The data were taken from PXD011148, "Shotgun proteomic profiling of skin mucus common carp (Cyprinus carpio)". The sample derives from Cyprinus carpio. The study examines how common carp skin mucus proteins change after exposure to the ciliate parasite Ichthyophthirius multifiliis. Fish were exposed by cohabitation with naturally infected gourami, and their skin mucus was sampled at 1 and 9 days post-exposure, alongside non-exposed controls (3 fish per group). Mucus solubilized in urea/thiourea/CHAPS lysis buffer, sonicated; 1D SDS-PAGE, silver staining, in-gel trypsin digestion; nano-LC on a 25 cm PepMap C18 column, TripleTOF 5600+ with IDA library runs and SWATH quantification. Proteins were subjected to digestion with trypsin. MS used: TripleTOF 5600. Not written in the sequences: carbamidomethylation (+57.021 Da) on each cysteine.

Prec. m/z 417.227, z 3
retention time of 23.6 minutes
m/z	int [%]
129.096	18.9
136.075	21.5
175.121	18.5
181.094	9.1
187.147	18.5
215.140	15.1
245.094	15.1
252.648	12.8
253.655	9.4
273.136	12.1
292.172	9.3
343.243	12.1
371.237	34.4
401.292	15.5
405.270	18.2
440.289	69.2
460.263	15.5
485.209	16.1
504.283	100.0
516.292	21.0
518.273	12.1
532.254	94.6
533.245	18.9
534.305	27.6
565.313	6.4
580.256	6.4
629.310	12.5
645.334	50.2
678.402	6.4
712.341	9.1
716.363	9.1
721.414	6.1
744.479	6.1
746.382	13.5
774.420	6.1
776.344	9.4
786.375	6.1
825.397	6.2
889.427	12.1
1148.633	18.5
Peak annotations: 136.075 [Y immonium] | 187.147 [a2] | 215.140 [b2] | 252.648 [y4++] | 343.243 [a3] | 371.237 [b3] | 440.289 [y4-CH4SO] | 504.283 [y4] | 516.292 [b4-H2O] | 518.273 [y8++] | 532.254 [internal RYPD] | 534.305 [b4] | 716.363 [y6] | 746.382 [b6] | 1148.633 [y9]
Candidate: TIRYPDPM[Oxidation]IK
How sure: 99%
Runners-up: none
Mods: oxidation on M8
Molecular formula: C56H92N14O16S
Monoisotopic mass: 1248.6536 Da
Intensity explained: 60%
Bond coverage: 5 of 9
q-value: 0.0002
Order not shown by the fragments: P5-D6, P7-K10